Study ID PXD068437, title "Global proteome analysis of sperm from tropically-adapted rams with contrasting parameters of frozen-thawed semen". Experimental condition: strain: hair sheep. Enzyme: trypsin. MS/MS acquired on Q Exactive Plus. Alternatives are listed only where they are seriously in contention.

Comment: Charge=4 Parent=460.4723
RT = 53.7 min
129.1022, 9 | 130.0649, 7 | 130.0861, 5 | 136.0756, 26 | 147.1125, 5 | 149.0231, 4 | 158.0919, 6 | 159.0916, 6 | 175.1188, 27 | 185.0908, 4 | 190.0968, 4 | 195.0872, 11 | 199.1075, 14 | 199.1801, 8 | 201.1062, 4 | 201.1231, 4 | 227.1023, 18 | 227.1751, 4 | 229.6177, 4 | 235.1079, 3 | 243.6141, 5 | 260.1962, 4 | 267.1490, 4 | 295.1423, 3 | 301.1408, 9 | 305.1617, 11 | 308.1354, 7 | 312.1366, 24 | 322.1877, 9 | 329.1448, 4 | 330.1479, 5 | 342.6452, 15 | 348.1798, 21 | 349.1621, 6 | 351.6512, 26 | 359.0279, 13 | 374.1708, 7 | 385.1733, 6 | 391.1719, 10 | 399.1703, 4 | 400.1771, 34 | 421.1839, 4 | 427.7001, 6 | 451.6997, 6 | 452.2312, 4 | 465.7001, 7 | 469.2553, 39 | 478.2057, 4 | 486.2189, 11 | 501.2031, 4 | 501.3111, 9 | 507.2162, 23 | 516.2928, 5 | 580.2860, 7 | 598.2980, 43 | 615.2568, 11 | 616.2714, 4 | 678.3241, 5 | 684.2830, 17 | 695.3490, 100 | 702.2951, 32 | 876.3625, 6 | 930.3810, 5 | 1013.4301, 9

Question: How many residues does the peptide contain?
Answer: It has 16 residues.

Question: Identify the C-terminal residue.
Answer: Arginine, written R.

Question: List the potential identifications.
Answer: HGPGHESPMTIPEFFR, 0.99

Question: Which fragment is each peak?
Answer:
* 175.1188 = y1
* 322.1877 = y2
* 469.2553 = y3
* 598.2980 = y4
* 695.3490 = y5
* 348.1798 = y5^2
* 195.0872 = b2
* 349.1621 = b4
* 486.2189 = b5
* 243.6141 = b5^2
* 615.2568 = b6
* 308.1354 = b6^2
* 702.2951 = b7
* 351.6512 = b7^2
* 400.1771 = b8^2
* 930.3810 = b9
* 465.7001 = b9^2
* 158.0919 = y1-17
* 305.1617 = y2-17
* 452.2312 = y3-17
* 580.2860 = y4-18
* 678.3241 = y5-17
* 684.2830 = b7-18
* 342.6452 = b7-18^2
* 391.1719 = b8-18^2
* 1013.4301 = b10-18
* 507.2162 = b10-18^2
* 185.0908 = internal SP
* 199.1075 = internal PE-28
* 227.1023 = internal PE
* 267.1490 = internal FF-28
* 295.1423 = internal FF
* 312.1366 = internal PMT-18
* 330.1479 = internal PMT
* 374.1708 = internal PEF
* 421.1839 = internal PGHE

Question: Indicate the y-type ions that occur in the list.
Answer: y1, y2, y3, y4 and y5.

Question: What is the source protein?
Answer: Acyl-CoA synthetase bubblegum family member 2 (ACSBG2, A0AC11C767), residues 44 to 59.

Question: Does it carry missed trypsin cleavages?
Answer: No site was missed.

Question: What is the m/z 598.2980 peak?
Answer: m/z 598.2980: y4, the last 4 residues (EFFR), charge 1+.